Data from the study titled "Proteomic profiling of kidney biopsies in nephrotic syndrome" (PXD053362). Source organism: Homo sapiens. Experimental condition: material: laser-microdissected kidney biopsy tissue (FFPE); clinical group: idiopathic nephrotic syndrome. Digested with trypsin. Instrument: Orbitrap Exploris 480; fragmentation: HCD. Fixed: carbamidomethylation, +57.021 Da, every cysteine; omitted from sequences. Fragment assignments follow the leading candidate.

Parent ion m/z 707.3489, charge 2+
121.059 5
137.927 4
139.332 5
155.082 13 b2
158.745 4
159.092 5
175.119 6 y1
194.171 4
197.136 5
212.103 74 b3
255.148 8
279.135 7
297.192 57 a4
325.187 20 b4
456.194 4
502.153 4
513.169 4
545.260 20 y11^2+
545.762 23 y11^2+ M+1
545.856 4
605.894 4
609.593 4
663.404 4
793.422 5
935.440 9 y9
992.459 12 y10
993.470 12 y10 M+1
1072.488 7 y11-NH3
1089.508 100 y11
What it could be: {"PGGLPGSSCNLGAAR": 0.90}
Mods: only the fixed ones | Elemental formula: C57H96N20O20S | Monoisotopic mass: 1412.6830 Da | Mass error: +0.1 ppm | Bond coverage: 6 of 14 | Protein's organism: Homo sapiens | Order taken from the database: P1-G2, S7-A14